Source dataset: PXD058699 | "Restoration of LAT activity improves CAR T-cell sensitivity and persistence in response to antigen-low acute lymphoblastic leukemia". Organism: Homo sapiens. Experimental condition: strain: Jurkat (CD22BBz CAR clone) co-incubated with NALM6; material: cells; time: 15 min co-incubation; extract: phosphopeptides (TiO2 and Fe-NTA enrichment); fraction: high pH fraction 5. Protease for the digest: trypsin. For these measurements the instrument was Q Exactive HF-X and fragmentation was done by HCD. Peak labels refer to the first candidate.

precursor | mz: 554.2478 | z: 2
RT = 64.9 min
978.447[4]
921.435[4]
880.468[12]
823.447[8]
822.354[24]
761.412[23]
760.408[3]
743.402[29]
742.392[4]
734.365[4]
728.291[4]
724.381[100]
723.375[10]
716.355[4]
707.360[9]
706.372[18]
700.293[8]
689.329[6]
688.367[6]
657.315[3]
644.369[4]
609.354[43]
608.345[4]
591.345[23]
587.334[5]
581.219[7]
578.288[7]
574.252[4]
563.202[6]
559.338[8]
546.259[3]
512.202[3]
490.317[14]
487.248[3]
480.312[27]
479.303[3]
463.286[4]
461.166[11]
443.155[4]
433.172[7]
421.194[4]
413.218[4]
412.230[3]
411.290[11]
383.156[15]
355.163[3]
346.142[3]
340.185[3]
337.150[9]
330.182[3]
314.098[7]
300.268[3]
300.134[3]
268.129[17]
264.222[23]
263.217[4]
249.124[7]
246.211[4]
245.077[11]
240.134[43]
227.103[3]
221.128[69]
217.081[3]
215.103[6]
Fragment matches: 264.222 (y2+), 411.290 (y3+), 578.288 (y4+), 822.354 (y6+), 978.447 (y8+), 246.211 (y2-H2O+), 480.312 (y4-H3PO4+), 609.354 (y5-H3PO4+), 724.381 (y6-H3PO4+), 823.447 (y7-H3PO4+), 412.230 (y7-H3PO4++), 880.468 (y8-H3PO4+), 268.129 (b3-H2O+), 383.156 (b4-H2O+), 512.202 (b5-H2O+), 215.103 (internal VD), 217.081 (internal DE-CO), 245.077 (internal DE)
Assignment: EGVDES[Phospho]FIK[Label:2H(4)] (0.99)
PTMs: phosphorylation on S6 and a SILAC label on K9
Elemental formula: C45H67[2H]4N10O20P
Calculated mass: 1106.4835 Da
Error: -2.2 ppm
Share of listed intensity explained: 44%
Organism: Homo sapiens
Observed mass: 1106.481 Da